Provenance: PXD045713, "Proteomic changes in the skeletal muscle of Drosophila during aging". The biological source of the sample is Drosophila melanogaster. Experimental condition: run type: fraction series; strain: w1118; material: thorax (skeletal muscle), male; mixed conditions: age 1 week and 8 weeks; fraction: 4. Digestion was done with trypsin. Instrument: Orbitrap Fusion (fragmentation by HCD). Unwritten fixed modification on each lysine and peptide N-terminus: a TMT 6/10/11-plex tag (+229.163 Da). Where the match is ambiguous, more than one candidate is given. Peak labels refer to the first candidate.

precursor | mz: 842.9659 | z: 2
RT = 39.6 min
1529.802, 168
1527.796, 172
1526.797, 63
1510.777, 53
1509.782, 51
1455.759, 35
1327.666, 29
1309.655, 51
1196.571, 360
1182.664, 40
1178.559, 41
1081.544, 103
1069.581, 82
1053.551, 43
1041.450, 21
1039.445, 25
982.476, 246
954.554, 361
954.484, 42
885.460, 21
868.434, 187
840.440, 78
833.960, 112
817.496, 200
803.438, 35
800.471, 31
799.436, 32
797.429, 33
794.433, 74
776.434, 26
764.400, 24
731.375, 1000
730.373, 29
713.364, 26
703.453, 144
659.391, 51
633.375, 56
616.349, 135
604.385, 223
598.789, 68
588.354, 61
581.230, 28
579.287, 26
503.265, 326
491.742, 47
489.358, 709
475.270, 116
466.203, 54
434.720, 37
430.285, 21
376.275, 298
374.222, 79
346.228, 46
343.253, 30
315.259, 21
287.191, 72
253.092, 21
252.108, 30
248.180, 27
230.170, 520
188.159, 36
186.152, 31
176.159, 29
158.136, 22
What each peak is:
376.275  y1
489.358  y2
604.385  y3
703.453  y4
817.496  y5
954.554  y6
1069.581  y7
1182.664  y8
287.191  b1
374.222  b2
503.265  b3
616.349  b4
731.375  b5
868.434  b6
434.720  b6++
982.476  b7
491.742  b7++
1081.544  b8
1196.571  b9
598.789  b9++
1309.655  b10
800.471  y5-NH3
713.364  b5-H2O
1178.559  b9-H2O
346.228  a2
475.270  a3
588.354  a4
840.440  a6
954.484  a7
1053.551  a8
833.960  precursor-H2O++
252.108  int HN
253.092  int DH
466.203  int DHNV
230.170  intact tag
Best match: GSELDHNVDLK [confident, 99%]
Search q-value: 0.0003
Species: Drosophila melanogaster
Observed mass: 1683.917 Da
Order taken from the database: none